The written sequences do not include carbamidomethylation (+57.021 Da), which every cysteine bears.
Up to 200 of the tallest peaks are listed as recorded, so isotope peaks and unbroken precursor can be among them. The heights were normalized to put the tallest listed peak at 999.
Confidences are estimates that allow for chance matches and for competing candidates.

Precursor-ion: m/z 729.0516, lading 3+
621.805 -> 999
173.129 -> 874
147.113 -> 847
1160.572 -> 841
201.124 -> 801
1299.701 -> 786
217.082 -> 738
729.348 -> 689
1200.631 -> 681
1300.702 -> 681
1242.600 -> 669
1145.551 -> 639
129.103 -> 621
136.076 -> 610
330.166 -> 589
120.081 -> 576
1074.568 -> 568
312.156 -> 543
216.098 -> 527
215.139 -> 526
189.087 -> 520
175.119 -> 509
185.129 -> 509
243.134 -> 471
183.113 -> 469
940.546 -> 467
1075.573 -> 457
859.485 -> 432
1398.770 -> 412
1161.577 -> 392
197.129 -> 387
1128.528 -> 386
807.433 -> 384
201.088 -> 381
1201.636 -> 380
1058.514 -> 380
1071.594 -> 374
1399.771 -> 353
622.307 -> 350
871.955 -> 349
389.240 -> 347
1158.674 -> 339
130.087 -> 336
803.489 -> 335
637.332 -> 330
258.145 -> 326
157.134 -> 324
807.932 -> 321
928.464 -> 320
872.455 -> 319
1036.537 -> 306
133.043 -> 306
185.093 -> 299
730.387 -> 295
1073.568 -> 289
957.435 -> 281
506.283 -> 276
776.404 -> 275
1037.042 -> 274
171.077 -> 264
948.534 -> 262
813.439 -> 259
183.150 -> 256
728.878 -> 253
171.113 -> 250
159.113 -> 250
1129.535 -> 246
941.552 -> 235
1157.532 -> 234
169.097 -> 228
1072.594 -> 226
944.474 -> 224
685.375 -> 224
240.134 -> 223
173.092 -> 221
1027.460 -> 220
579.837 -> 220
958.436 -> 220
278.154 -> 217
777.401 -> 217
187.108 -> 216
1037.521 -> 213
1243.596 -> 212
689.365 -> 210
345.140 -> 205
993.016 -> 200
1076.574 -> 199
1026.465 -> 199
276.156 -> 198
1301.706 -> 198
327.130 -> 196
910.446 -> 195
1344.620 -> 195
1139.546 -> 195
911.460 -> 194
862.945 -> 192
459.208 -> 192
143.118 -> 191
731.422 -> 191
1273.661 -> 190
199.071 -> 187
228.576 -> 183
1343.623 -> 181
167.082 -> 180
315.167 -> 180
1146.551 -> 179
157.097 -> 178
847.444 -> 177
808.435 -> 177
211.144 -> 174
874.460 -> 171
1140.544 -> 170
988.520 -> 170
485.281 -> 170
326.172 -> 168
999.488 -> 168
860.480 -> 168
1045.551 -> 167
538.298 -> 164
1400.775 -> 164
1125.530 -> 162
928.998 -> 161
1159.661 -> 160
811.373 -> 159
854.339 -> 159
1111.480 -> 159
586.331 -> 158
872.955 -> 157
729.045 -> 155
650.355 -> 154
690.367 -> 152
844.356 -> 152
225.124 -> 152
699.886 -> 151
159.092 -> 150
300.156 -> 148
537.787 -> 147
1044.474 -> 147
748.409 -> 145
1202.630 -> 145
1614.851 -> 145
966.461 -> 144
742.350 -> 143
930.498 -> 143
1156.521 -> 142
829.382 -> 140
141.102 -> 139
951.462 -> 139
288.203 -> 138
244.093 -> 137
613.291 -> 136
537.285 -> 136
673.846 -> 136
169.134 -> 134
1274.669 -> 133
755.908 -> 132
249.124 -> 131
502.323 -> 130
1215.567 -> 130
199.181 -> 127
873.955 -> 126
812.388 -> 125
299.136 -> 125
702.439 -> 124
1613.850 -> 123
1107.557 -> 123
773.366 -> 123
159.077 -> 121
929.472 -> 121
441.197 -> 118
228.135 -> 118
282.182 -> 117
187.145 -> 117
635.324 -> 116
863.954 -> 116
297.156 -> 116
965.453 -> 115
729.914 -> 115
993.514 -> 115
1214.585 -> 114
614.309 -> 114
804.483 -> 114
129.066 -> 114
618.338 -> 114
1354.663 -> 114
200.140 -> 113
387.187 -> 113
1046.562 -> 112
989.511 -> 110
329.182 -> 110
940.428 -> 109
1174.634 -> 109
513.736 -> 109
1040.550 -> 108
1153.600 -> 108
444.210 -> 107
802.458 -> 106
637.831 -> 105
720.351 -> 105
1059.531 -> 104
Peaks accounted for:
129.10,y1-H2O
130.09,y1-NH3
147.11,y1
173.13,a2
183.11,b2-H2O
201.12,b2
258.15,y2-H2O
276.16,y2
297.16,SQV-H2O internal
312.16,b3-H2O
315.17,SQV internal
327.13,ESQ-H2O internal
330.17,b3
345.14,ESQ internal
389.24,y3
444.21,ESQV internal
459.21,SELE internal
502.32,y4
650.36,y11²⁺
699.89,y12²⁺
702.44,y6
803.49,y7
807.43,y14²⁺
807.93,y14²⁺ M+1
808.44,y14²⁺ M+2
862.95,y15-H2O²⁺
871.96,y15²⁺
872.46,y15²⁺ M+1
872.96,y15²⁺ M+2
940.55,y8
941.55,y8 M+1
993.02,y17²⁺
993.51,y17²⁺ M+1
1036.54,y18²⁺
1037.04,y18²⁺ M+1
1071.59,y9
1072.59,y9 M+1
1200.63,y10
1201.64,y10 M+1
1202.63,y10 M+2
1299.70,y11
1300.70,y11 M+1
1301.71,y11 M+2
1398.77,y12
1399.77,y12 M+1
1400.78,y12 M+2
1613.85,y14
1614.85,y14 M+1
Call: ISELESQVVEMHTSLILEK
How sure: 0.99
Mods: none
Elemental formula: C95H161N23O33S
Theoretical neutral mass: 2184.1348 Da
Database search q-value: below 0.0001
From protein: A-kinase anchor protein 9 (AKAP9, Q99996)
Protein positions: 2608-2626
Neutral mass: 2184.133 Da
Order not fixed by the main ion series: S6-Q7, S14-L15

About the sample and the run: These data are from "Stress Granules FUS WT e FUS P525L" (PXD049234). Organism of origin: Homo sapiens. Protease used: trypsin. Instrument = Orbitrap Exploris 480; fragmentation = HCD.